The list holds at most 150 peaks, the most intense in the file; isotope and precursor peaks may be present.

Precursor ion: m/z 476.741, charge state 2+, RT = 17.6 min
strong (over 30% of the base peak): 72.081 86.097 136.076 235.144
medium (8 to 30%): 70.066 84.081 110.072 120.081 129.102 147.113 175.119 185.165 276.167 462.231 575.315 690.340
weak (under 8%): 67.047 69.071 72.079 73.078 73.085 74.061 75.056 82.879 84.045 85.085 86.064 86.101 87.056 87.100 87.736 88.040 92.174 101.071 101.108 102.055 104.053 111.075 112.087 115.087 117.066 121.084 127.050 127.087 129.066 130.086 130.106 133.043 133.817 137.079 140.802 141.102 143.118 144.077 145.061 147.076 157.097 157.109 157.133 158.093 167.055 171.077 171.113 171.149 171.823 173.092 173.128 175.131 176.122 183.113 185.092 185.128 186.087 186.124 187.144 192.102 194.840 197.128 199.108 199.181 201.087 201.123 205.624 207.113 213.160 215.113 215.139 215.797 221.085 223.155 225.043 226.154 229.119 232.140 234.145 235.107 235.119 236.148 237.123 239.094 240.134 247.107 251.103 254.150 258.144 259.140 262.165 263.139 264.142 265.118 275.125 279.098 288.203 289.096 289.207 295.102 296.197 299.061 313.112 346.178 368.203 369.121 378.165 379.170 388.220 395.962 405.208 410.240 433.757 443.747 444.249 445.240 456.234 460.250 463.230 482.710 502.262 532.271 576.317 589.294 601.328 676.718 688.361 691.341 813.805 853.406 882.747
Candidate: VYDLGETR - very high
Mods: none
Chemical formula: C41H65N11O15
Calculated mass: 951.4662 Da
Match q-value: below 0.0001
Protein's organism: Aliivibrio salmonicida
Precursor neutral mass: 951.467 Da
Peak labels: [(175.119, "y1"), (276.167, "y2"), (405.208, "y3"), (462.231, "y4"), (575.315, "y5"), (690.340, "y6"), (853.406, "y7"), (263.139, "b2"), (378.165, "b3"), (157.109, "y1-18"), (158.093, "y1-17"), (259.140, "y2-17"), (235.144, "a2"), (143.118, "int LG-28"), (171.113, "int LG"), (201.123, "int DL-28"), (229.119, "int DL"), (251.103, "int YD-28"), (279.098, "int YD"), (72.081, "imm V"), (74.061, "imm T"), (84.045, "imm E-18"), (86.097, "imm L/I"), (88.040, "imm D"), (102.055, "imm E"), (112.087, "imm R-17"), (136.076, "imm Y"), (73.085, "imm V isotope"), (87.100, "imm L/I isotope"), (137.079, "imm Y isotope"), (176.122, "y1 isotope"), (236.148, "a2 isotope"), (264.142, "b2 isotope"), (379.170, "b3 isotope"), (463.230, "y4 isotope"), (576.317, "y5 isotope"), (691.341, "y6 isotope")]

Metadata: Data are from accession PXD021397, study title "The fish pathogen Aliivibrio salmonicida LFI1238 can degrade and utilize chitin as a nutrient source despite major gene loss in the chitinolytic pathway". The biological material was derived from Aliivibrio salmonicida LFI1238. The study tests whether the fish pathogen Aliivibrio salmonicida LFI1238 can degrade and use chitin despite gene decay in its chitinolytic pathway. Proteomics was done on cultures grown on beta-chitin as the sole carbon source, split into supernatant, cell pellet and substrate-bound fractions, to detect the chitinase and lytic polysaccharide monooxygenases. Recorded for this sample: strain: LFI1238; medium: minimal medium with 1% beta-chitin as sole carbon source; time: mid-exponential phase. Proteolysis was carried out with trypsin. Fragment spectra were generated by HCD and measured on Q Exactive.